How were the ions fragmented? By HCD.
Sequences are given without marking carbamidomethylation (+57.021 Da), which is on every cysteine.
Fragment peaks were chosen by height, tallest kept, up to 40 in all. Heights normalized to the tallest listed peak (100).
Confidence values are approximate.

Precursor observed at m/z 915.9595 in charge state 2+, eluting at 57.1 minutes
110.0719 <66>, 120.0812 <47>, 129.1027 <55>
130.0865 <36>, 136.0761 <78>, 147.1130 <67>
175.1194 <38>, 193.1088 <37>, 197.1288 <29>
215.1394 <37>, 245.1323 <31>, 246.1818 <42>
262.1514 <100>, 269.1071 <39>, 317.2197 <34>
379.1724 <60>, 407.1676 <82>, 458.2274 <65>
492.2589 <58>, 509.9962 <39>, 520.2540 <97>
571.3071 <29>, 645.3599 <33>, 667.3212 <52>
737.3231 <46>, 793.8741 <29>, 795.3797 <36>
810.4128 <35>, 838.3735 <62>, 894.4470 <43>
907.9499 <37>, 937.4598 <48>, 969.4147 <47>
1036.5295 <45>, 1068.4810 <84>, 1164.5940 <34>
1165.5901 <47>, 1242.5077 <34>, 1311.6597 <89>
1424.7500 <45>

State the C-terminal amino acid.
Lysine, i.e. K.

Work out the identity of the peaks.
147.1130 [y1], 246.1818 [y2], 317.2197 [y3], 645.3599 [y6], 937.4598 [y8], 1036.5295 [y9], 1164.5940 [y10], 1311.6597 [y11], 1424.7500 [y12], 407.1676 [b4], 520.2540 [b5], 667.3212 [b6], 795.3797 [b7], 894.4470 [b8], 129.1027 [y1-H2O], 130.0865 [y1-NH3], 379.1724 [a4], 492.2589 [a5], 110.0719 [imm(H)], 120.0812 [imm(F)], 136.0761 [imm(Y)], 1165.5901 [y10 isotope]

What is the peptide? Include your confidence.
PDGHLFQVEYAQEAVK, probability 99%